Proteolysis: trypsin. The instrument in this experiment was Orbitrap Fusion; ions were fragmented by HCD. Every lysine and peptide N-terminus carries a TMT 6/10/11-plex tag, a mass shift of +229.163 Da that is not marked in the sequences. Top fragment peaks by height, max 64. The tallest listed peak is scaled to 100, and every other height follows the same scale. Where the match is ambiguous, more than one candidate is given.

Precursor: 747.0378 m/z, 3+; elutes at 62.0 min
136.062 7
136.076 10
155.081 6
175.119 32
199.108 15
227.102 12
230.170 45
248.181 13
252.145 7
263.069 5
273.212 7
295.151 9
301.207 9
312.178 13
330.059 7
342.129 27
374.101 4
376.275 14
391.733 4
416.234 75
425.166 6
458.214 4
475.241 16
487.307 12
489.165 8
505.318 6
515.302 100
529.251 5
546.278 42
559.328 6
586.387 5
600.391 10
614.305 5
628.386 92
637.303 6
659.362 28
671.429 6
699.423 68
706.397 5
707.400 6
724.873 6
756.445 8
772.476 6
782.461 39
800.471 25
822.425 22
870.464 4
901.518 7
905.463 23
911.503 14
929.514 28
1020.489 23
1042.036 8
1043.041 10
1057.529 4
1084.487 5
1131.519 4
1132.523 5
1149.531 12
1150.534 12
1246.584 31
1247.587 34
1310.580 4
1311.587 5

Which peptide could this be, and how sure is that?
ADVLATEPEDM(ox)YIAYHR
Confidence: 0.99

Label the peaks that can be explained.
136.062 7 unknown
136.076 10 Y immonium
155.081 6 unknown
175.119 32 y1
199.108 15 internal EP-CO
227.102 12 internal EP
230.170 45 cleaved tag
248.181 13 unknown
252.145 7 unknown
263.069 5 internal DM(ox)
273.212 7 a1
295.151 9 y2-NH3
301.207 9 b1
312.178 13 y2
330.059 7 unknown
342.129 27 internal PED
374.101 4 unknown
376.275 14 unknown
391.733 4 unknown
416.234 75 b2
425.166 6 unknown
458.214 4 y3-NH3
475.241 16 y3
487.307 12 a3
489.165 8 internal PEDM(ox)
505.318 6 unknown
515.302 100 b3
529.251 5 y4-NH3
546.278 42 y4
559.328 6 unknown
586.387 5 unknown
600.391 10 a4
614.305 5 unknown
628.386 92 b4
637.303 6 unknown
659.362 28 y5
671.429 6 a5
699.423 68 b5
706.397 5 unknown
707.400 6 unknown
724.873 6 unknown
756.445 8 unknown
772.476 6 a6
782.461 39 b6-H2O
800.471 25 b6
822.425 22 y6
870.464 4 unknown
901.518 7 a7
905.463 23 y7-CH4SO
911.503 14 b7-H2O
929.514 28 b7
1020.489 23 y8-CH4SO
1042.036 8 unknown
1043.041 10 unknown
1057.529 4 unknown
1084.487 5 y8
1131.519 4 unknown
1132.523 5 unknown
1149.531 12 y9-CH4SO
1150.534 12 y9-CH4SO iso1
1246.584 31 y10-CH4SO
1247.587 34 y10-CH4SO iso1
1310.580 4 y10
1311.587 5 y10 iso1

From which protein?
LP08340p (A9UNH0), residues 81 to 97; the same sequence is also encoded elsewhere (other genes: 2).

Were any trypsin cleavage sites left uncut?
No missed sites.

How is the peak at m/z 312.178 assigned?
Ion: y2. m/z: 312.178. Corresponds to the last 2 residues (HR), charge 1+.